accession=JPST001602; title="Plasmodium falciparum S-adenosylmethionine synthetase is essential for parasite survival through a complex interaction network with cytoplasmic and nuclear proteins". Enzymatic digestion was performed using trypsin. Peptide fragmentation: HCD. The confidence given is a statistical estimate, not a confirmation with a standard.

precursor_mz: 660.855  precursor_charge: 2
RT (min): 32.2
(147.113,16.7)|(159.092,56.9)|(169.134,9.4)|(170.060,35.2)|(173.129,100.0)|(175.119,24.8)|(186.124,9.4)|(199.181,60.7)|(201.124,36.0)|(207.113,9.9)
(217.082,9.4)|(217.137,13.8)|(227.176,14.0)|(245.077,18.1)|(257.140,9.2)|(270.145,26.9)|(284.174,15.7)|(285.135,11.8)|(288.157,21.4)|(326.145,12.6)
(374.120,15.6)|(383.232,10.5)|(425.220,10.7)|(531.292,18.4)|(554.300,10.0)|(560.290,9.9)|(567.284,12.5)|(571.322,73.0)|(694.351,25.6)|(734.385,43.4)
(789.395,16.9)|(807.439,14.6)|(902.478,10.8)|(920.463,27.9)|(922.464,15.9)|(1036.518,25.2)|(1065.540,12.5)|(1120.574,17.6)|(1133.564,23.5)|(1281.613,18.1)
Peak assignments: 147.11 -> y1 | 571.32 -> y5 | 734.39 -> y6 | 920.46 -> y7 | 1120.57 -> y9 | 201.12 -> b2 | 288.16 -> b3 | 554.30 -> y5-NH3 | 270.15 -> b3-H2O | 383.23 -> b4-H2O | 173.13 -> a2 | 326.15 -> internal PNN | 560.29 -> internal LWYP | 159.09 -> immonium W
Sequence: SISLWYPNNVK - 99%
Explained intensity: 50%
Cleavages seen: 6 of 10
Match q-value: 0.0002
Measured neutral mass: 1319.695 Da
Order not fixed by the main ion series: S1-I2, P7-V10
Probably mixed in: WPNDLYLQDR (2+), giving 175.12 -> y1 | 531.29 -> y4 | 694.35 -> y5 | 807.44 -> y6 | 922.46 -> y7 | 1133.56 -> y9